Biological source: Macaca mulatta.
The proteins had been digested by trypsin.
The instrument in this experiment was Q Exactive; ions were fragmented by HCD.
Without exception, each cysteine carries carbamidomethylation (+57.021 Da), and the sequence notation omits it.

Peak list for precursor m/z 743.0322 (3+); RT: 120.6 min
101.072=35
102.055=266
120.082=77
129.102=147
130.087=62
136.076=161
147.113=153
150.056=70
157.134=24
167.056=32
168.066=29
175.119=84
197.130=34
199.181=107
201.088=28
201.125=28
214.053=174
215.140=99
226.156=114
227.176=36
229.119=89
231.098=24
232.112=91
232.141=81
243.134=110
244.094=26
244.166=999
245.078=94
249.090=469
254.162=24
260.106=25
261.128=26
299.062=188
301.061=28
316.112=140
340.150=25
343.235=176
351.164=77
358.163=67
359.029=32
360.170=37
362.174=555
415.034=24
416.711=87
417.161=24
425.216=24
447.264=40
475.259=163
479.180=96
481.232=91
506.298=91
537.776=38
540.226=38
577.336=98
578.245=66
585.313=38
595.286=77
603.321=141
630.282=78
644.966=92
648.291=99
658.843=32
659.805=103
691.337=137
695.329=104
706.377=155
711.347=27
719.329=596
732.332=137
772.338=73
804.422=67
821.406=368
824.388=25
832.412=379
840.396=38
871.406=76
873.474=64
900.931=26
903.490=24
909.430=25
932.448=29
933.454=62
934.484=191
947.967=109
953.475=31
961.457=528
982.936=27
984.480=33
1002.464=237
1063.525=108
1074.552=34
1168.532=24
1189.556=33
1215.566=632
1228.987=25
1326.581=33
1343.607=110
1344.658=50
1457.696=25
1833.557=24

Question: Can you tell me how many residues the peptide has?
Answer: It contains 19 residues.

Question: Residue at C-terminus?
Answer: The residue is asparagine (N).

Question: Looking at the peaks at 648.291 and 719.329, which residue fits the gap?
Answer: Gap 71.038: alanine (A), residue mass 71.037.

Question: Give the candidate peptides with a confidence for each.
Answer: RPCFSALELDEAYVPKAFN
Reliability: firm

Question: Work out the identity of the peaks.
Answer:
mz,ion
351.164,y3
254.162,b2
648.291,b5
719.329,b6
360.170,b6^2
832.412,b7
416.711,b7^2
961.457,b8
481.232,b8^2
1074.552,b9
537.776,b9^2
1189.556,b10
595.286,b10^2
659.805,b11^2
695.329,b12^2
821.406,y7-NH3
630.282,b5-H2O
691.337,a6
804.422,a7
316.112,int. DEA
340.150,int. ELD-H2O
358.163,int. ELD
479.180,int. DEAY
102.055,E immonium
120.082,F immonium
136.076,Y immonium

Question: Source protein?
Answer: Albumin (ALB, Q28522), residues 501 to 519; the same sequence is also encoded elsewhere (other genes: 1).

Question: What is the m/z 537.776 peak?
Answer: m/z 537.776 is labelled b9^2, which refers to the first 9 residues (RPCFSALEL), charge 2+.

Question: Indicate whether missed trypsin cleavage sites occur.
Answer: Count: 1. Location: after K16.

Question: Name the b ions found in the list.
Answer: b2, b5, b6, b7, b8, b9, b10, b11 and b12.